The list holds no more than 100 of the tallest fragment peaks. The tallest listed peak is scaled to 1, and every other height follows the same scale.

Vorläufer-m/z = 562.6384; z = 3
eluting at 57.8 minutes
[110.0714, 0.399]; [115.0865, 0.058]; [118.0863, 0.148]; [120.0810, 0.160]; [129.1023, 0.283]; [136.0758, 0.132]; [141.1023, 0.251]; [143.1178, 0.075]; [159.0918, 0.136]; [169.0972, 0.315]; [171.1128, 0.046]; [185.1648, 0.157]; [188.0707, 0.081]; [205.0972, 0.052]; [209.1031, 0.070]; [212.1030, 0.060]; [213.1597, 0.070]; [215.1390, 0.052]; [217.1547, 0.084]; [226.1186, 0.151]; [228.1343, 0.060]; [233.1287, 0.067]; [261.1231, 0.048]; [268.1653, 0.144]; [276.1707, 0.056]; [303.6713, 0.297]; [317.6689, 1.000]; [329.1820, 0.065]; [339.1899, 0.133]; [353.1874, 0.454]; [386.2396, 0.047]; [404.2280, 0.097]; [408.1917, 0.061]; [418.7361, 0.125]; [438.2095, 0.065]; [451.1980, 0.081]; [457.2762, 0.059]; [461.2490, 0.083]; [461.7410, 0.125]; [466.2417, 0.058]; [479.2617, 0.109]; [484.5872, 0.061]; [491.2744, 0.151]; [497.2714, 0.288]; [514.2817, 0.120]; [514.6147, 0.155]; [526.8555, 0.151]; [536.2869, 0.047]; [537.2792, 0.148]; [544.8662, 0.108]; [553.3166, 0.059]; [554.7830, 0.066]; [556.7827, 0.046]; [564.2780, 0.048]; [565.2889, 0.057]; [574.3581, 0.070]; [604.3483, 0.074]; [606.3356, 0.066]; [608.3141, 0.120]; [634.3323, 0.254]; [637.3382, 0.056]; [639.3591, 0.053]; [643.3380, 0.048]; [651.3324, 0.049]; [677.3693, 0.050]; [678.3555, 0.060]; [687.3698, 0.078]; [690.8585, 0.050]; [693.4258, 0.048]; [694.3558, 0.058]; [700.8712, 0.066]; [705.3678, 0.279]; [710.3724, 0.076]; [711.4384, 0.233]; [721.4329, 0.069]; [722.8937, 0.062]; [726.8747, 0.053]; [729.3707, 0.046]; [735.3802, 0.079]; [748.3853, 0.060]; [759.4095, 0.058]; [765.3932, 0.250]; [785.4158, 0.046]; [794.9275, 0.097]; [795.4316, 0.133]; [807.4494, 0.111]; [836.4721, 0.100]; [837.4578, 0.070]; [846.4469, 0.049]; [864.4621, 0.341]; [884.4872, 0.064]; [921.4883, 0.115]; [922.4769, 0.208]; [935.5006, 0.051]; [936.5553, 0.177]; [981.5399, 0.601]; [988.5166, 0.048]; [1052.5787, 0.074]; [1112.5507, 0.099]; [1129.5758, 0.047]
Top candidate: PAVTQHAPYFKGTAVV
Match confidence: 99%
Could also be: none
PTMs: none | Elemental formula: C79H120N20O21 | Calculated monoisotopic mass: 1684.8937 Da | Precursor error: -0.2 ppm | Explained intensity: 52% | Bonds covered: 10 of 15 | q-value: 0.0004 | From protein: Thioredoxin-dependent peroxide reductase, mitochondrial (PRDX3, P30048) | Taxon: Homo sapiens | Measured neutral mass: 1684.893 Da | Residues the ladder does not order: T4-Q5, Y9-F10, K11-A14
Interpreted peaks:
110.07	imm(H)
118.09	y1
120.08	imm(F)
136.08	imm(Y)
141.10	a2
143.12	int. AV-CO
169.10	b2
171.11	int. AV
209.10	int. HA
217.15	y2
233.13	int. PY-CO
261.12	int. PY
268.17	b3
276.17	int. FK
317.67	b6++
329.18	int. VTQ
353.19	b7++
408.19	int. PYF
438.21	int. TQHA
466.24	int. VTQH
479.26	b5-H2O
491.27	y9++
497.27	b5
536.29	int. PYFK
556.78	b10++
574.36	y6
606.34	a6
634.33	b6
677.37	a7
690.86	b13-H2O++
694.36	int. PYFKGT
700.87	y13-H2O++
705.37	b7
735.38	b14++
759.41	y14++
794.93	y15++
795.43	y15++ isotope
884.49	y8
981.54	y9
1052.58	y10
1112.55	b10

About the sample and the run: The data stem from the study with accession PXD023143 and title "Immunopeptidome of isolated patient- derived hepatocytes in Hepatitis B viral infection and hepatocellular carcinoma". Derived from Homo sapiens. Conditions of this sample: extract: HLA-I bound peptides (immunoprecipitation). The spectra come from peptides that were not subjected to protease digestion. Acquired on Orbitrap Fusion Lumos with HCD.